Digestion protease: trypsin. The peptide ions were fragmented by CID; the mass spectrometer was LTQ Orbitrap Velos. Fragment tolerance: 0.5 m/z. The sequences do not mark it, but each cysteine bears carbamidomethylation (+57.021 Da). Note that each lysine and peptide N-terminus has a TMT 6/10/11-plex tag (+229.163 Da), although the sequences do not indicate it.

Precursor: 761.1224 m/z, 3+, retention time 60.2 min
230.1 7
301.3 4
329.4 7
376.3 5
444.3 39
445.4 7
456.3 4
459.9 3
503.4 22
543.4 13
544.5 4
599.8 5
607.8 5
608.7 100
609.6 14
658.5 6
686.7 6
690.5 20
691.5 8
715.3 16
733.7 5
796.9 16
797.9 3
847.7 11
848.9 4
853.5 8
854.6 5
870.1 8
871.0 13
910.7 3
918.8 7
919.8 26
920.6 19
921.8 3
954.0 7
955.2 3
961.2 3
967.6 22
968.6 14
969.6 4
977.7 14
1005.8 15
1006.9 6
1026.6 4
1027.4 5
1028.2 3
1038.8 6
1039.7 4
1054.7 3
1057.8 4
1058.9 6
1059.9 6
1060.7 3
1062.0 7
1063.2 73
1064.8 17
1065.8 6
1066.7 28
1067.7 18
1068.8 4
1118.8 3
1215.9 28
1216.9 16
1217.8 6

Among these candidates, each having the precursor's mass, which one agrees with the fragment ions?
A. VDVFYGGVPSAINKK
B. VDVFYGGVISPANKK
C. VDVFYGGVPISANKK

The answer is VDVFYGGVPISANKK, option C. Matched b and y ions per candidate: 20 for A, 21 for B and 24 for C.

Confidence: secure
Peak identities:
* 376.3 = y1
* 733.7 = y2
* 847.7 = y3
* 918.8 = y4
* 459.9 = y4++
* 1005.8 = y5
* 503.4 = y5++
* 1118.8 = y6
* 1215.9 = y7
* 608.7 = y7++
* 686.7 = y9++
* 715.3 = y10++
* 796.9 = y11++
* 870.1 = y12++
* 919.8 = y13++
* 329.4 = b1
* 444.3 = b2
* 543.4 = b3
* 690.5 = b4
* 853.5 = b5
* 967.6 = b7
* 1066.7 = b8
* 301.3 = a1
* 445.4 = b2 iso1
* 544.5 = b3 iso1
* 691.5 = b4 iso1
* 854.6 = b5 iso1
* 968.6 = b7 iso1
* 1006.9 = y5 iso1
* 1067.7 = b8 iso1
* 1216.9 = y7 iso1